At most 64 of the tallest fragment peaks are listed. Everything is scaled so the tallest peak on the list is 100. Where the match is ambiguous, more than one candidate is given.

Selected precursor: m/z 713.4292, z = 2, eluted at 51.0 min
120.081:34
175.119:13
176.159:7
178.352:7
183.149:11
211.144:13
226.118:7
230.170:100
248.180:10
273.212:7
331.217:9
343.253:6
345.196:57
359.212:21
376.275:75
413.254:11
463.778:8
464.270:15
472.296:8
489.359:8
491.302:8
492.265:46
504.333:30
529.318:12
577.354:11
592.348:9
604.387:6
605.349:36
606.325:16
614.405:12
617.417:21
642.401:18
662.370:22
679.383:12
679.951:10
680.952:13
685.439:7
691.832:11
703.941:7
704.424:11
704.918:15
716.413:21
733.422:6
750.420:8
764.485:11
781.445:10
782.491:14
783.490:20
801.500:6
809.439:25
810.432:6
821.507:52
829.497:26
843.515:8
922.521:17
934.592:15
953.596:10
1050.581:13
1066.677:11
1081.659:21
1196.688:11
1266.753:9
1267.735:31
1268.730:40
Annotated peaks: 120.081: imm(F) | 230.170: cleaved tag | 345.196: b_1+ | 376.275: y_1+ | 464.270: a_2+ | 492.265: b_2+ | 504.333: y_2+ | 577.354: a_3+ | 605.349: b_3+ | 617.417: y_3+ | 662.370: b_4+ | 704.424: precursor-H2O++ | 704.918: precursor-NH3++ | 764.485: y_4+ | 781.445: a_5+ | 809.439: b_5+ | 821.507: y_5+ | 922.521: b_6+ | 934.592: y_6+ | 1050.581: b_7+ | 1081.659: y_7+
Rank 1: (tmt)-DFIGFLQK(tmt)
Estimated probability: 0.99
Also possible: none close
Mods: a TMT 6/10/11-plex tag on the N-terminus and a TMT 6/10/11-plex tag on K8
Elemental formula: C63[13C]8H110N12[15N]2O16
Monoisotopic mass: 1424.8433 Da
Error: +0.4 ppm
Intensity explained: 55%
Protein: Glutamate synthase (NADPH), homotetrameric (gltA, A0A6P1ZBI1)
Precursor neutral mass: 1424.844 Da

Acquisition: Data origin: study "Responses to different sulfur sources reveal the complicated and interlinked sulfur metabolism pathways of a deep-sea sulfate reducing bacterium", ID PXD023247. This sample is of Oceanidesulfovibrio marinus origin. Conditions of this sample: run type: fraction series; strain: CS1; material: cells. Proteins were cut into peptides with trypsin. Fragmentation: HCD; instrument: Q Exactive Plus.